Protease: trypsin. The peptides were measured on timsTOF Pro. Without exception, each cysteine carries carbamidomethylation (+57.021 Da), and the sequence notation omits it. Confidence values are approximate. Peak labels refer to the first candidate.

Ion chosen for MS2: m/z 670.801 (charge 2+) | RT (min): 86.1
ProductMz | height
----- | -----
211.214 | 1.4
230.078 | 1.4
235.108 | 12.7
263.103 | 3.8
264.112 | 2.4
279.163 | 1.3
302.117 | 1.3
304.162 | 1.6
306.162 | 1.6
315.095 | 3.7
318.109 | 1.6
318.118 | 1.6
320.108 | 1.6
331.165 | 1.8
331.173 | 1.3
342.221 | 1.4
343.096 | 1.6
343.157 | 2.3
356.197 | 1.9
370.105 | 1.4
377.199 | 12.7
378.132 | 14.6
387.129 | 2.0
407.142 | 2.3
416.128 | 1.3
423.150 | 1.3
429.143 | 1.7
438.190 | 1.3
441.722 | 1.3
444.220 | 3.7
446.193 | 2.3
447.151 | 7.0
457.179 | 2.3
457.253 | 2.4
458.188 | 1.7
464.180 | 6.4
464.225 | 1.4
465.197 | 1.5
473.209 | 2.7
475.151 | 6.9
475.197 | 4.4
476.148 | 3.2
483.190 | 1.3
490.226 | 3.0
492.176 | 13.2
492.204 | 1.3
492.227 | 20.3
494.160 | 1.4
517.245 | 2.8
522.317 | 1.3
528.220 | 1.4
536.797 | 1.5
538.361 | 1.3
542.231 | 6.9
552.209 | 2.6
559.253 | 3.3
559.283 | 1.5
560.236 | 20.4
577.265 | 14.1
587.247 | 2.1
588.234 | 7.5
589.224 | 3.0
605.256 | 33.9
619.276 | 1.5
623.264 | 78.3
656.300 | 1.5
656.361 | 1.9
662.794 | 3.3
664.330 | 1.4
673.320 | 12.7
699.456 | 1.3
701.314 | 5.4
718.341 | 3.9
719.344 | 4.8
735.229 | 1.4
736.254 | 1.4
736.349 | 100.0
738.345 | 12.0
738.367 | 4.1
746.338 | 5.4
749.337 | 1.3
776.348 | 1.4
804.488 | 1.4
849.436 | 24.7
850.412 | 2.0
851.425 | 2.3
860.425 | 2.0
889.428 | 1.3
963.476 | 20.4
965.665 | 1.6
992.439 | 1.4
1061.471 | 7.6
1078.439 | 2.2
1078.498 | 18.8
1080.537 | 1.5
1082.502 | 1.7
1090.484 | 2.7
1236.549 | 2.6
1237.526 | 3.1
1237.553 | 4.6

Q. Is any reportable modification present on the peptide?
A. No.

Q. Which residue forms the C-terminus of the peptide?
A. The residue is arginine (R).

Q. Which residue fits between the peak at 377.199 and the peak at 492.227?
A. The residue mass of aspartate (D) is 115.027, which matches the gap of 115.028.

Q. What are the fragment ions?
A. [(306.162, "y2 +MR"), (377.199, "y3 +A"), (492.227, "y4 +D"), (623.264, "y5 +M"), (736.349, "y6 +I"), (849.436, "y7 +L"), (963.476, "y8 +N"), (1078.498, "y9 +D"), (263.103, "b2 +DF"), (378.132, "b3 +D"), (492.176, "b4 +N"), (605.256, "b5 +L"), (718.341, "b6 +I"), (475.197, "y4-NH3"), (1061.471, "y9-NH3"), (475.151, "b4-NH3"), (587.247, "b5-H2O"), (588.234, "b5-NH3"), (701.314, "b6-NH3"), (235.108, "a2"), (464.180, "a4"), (577.265, "a5"), (230.078, "internal DN")]

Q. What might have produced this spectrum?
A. DFDNLIMDAMR (0.99)

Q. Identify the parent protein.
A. Uncharacterized protein (EDS130_LOCUS3337, A0A813QQ19, Adineta ricciae), residues 235 to 245; it is shared, with other genes numbering 1.

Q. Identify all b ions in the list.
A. b2, b3, b4, b5 and b6.

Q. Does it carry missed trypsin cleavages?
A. Missed cleavages: none.